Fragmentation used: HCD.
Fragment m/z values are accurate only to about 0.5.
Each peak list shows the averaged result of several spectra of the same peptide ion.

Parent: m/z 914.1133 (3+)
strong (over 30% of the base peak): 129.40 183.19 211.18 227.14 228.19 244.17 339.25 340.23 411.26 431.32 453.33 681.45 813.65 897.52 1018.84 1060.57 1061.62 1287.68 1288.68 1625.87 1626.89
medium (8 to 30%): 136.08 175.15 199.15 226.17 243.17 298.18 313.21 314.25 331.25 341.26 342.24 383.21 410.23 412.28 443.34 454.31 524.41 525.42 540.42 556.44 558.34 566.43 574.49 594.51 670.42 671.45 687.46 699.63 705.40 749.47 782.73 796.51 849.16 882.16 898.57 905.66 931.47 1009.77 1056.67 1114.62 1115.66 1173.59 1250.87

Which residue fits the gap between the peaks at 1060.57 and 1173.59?
The gap comes to 113.02. The residue that fits is leucine or isoleucine (L/I), residue mass 113.08.

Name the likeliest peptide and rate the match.
  LNNESFPELAPLQNIYTDSYHFK [0.99]

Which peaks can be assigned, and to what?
[(136.08, "Y immonium"), (211.18, "b2-NH3"), (342.24, "b3"), (431.32, "y3"), (443.34, "a4"), (453.33, "b4-H2O"), (558.34, "b5"), (566.43, "y14^3+"), (594.51, "y4"), (681.45, "y5"), (687.46, "b6-H2O"), (699.63, "y11-H2O^2+"), (705.40, "b6"), (796.51, "y6"), (813.65, "y13^2+"), (849.16, "y14^2+"), (897.52, "y7"), (898.57, "y7 13C"), (905.66, "y15^2+"), (931.47, "b8"), (1009.77, "y17-H2O^2+"), (1018.84, "y17^2+"), (1060.57, "y8"), (1061.62, "y8 13C"), (1173.59, "y9"), (1287.68, "y10"), (1288.68, "y10 13C"), (1625.87, "y13"), (1626.89, "y13 13C")]

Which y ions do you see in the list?
y3, y4, y5, y6, y7, y8, y9, y10, y13, y14, y15 and y17.

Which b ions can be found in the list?
b3, b5, b6 and b8.

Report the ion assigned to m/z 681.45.
The peak at m/z 681.45 is assigned to y5, which represents the last 5 residues (SYHFK), charge 1+.